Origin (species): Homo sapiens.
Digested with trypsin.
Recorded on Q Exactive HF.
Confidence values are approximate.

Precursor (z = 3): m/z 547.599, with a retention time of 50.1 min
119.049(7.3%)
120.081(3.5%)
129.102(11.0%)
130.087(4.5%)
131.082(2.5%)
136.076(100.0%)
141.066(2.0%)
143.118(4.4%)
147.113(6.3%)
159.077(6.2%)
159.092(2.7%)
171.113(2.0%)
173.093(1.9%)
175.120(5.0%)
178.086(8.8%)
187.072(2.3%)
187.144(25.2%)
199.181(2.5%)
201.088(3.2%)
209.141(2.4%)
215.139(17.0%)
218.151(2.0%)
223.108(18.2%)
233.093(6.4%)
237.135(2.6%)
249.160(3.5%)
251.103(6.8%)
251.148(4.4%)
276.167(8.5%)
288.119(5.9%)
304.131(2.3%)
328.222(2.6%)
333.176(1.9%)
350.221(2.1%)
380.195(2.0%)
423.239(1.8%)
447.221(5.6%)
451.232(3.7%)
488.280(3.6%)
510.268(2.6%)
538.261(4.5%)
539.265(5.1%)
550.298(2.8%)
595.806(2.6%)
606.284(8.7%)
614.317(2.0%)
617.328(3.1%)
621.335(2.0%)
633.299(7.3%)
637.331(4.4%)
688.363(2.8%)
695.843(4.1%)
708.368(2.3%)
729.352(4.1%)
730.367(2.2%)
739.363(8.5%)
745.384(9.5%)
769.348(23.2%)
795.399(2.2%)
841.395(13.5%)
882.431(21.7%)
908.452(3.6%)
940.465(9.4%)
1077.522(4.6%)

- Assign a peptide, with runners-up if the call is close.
  YSAELHVAHWNS[Formyl]AK
ID confidence: 90%

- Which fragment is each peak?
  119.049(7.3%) none
120.081(3.5%) none
129.102(11.0%) y1-H2O
130.087(4.5%) y1-NH3
131.082(2.5%) internal SA-CO
136.076(100.0%) imm. Y
141.066(2.0%) internal SA-H2O
143.118(4.4%) internal VA-CO
147.113(6.3%) y1
159.077(6.2%) internal SA
159.092(2.7%) imm. W
171.113(2.0%) internal VA
173.093(1.9%) internal AE-CO
175.120(5.0%) none
178.086(8.8%) none
187.072(2.3%) internal S[Formyl]A
187.144(25.2%) none
199.181(2.5%) none
201.088(3.2%) internal AE
209.141(2.4%) internal HV-CO
215.139(17.0%) none
218.151(2.0%) y2
223.108(18.2%) a2
233.093(6.4%) b2-H2O
237.135(2.6%) internal HV
249.160(3.5%) none
251.103(6.8%) b2
251.148(4.4%) internal LH
276.167(8.5%) none
288.119(5.9%) internal SAE
304.131(2.3%) b3-H2O
328.222(2.6%) none
333.176(1.9%) y3
350.221(2.1%) internal LHV
380.195(2.0%) internal ELH
423.239(1.8%) none
447.221(5.6%) y4
451.232(3.7%) internal AELH
488.280(3.6%) none
510.268(2.6%) none
538.261(4.5%) none
539.265(5.1%) y9^2
550.298(2.8%) none
595.806(2.6%) y10^2
606.284(8.7%) none
614.317(2.0%) none
617.328(3.1%) none
621.335(2.0%) none
633.299(7.3%) y5
637.331(4.4%) none
688.363(2.8%) none
695.843(4.1%) y12^2
708.368(2.3%) none
729.352(4.1%) none
730.367(2.2%) none
739.363(8.5%) y13^2
745.384(9.5%) none
769.348(23.2%) none
795.399(2.2%) none
841.395(13.5%) y7
882.431(21.7%) none
908.452(3.6%) none
940.465(9.4%) y8
1077.522(4.6%) y9

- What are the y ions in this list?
  y1, y2, y3, y4, y5, y7, y8, y9, y10, y12 and y13.